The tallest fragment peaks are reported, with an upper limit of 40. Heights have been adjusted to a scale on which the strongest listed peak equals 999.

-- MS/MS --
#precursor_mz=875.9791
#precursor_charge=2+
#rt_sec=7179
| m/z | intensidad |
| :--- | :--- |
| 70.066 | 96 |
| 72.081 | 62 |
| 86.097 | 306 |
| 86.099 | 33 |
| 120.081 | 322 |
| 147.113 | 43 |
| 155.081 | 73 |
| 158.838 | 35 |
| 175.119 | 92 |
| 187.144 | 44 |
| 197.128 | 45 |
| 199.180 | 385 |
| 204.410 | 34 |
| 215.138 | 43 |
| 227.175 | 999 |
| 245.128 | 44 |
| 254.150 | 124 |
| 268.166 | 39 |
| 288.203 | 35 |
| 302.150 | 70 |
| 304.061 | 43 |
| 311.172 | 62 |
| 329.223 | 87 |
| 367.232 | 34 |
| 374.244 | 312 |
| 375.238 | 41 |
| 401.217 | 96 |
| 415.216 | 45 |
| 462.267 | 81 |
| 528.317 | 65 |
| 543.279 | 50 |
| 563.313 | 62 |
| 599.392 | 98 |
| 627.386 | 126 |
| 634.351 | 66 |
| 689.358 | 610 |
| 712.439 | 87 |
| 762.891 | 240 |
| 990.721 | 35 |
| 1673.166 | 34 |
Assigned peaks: 175.119 y1 +R, 288.203 y2 +L, 375.238 y3 +S, 462.267 y4 +S, 563.313 y5 +T, 634.351 y6 +A, 689.358 y14^2, 762.891 y15^2 +F, 227.175 b2 +LI, 374.244 b3 +F, 528.317 b5 +PG, 627.386 b6 +V, 199.180 a2, 599.392 a6, 155.081 internal-PG, 245.128 internal-FP, 254.150 internal-PGV, 302.150 internal-FPG, 311.172 internal-PGVG, 401.217 internal-FPGV, 70.066 imm P, 72.081 imm V, 86.097 imm L/I, 120.081 imm F
Best match: LIFPGVGSFAQATSSLR (prob. 99%)
Chemical formula: C80H127N21O23 | Mass error: +1.3 ppm | Share of listed intensity explained: 86%

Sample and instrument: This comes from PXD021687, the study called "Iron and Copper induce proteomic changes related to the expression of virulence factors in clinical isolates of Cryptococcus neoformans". Sample species: Cryptococcus neoformans VNI. Recorded for this sample: strain: clinical isolate 2807 (VNI); material: cytoplasmic protein extract of yeast cells; medium: minimal medium. For digestion, trypsin was used. Instrument of acquisition: Q Exactive HF.